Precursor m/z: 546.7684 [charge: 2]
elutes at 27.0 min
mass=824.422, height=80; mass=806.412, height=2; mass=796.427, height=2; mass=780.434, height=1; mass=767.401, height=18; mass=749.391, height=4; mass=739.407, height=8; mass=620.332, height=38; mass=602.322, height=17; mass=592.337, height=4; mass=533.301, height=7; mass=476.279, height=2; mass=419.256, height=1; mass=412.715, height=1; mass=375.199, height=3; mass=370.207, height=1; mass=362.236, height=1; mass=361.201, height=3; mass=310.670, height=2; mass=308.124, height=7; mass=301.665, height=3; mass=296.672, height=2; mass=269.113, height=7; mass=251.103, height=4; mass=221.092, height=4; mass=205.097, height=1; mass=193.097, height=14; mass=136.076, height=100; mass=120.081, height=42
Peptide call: (tmtpro)-GGGGSFGYS
Certainty: very strong, 99%
Molecular formula: C42[13C]7H70N10[15N]2O16
Calculated mass: 1091.5208 Da
Precursor error: +1.3 ppm
Share of listed intensity explained: 96%
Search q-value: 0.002
From protein: Keratin, type I cytoskeletal 9 (KRT9, P35527)
Position in protein: 64-72
Termini: one end was not made by the enzyme
Order taken from the database: Y8-S9
Fragment assignments:
mass=824.422, height=80 <b(7)>; mass=806.412, height=2 <b(7)-H2O>; mass=796.427, height=2 <a(7)>; mass=780.434, height=1 <unassigned>; mass=767.401, height=18 <b(6)>; mass=749.391, height=4 <b(6)-H2O>; mass=739.407, height=8 <a(6)>; mass=620.332, height=38 <b(5)>; mass=602.322, height=17 <b(5)-H2O>; mass=592.337, height=4 <a(5)>; mass=533.301, height=7 <b(4)>; mass=476.279, height=2 <b(3)>; mass=419.256, height=1 <b(2)>; mass=412.715, height=1 <unassigned>; mass=375.199, height=3 <unassigned>; mass=370.207, height=1 <unassigned>; mass=362.236, height=1 <b(1)>; mass=361.201, height=3 <unassigned>; mass=310.670, height=2 <unassigned>; mass=308.124, height=7 <y(3)-H2O>; mass=301.665, height=3 <unassigned>; mass=296.672, height=2 <unassigned>; mass=269.113, height=7 <y(2)>; mass=251.103, height=4 <y(2)-H2O>; mass=221.092, height=4 <int. GY>; mass=205.097, height=1 <int. FG>; mass=193.097, height=14 <int. GY-CO>; mass=136.076, height=100 <imm Y>; mass=120.081, height=42 <imm F>

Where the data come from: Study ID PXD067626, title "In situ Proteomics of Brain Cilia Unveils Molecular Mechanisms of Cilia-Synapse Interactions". Species of origin: Mus musculus. Conditions of this sample: extract: streptavidin-enriched biotinylated proteins; fraction: fraction 4. The digest was prepared with trypsin. Frag. method: HCD.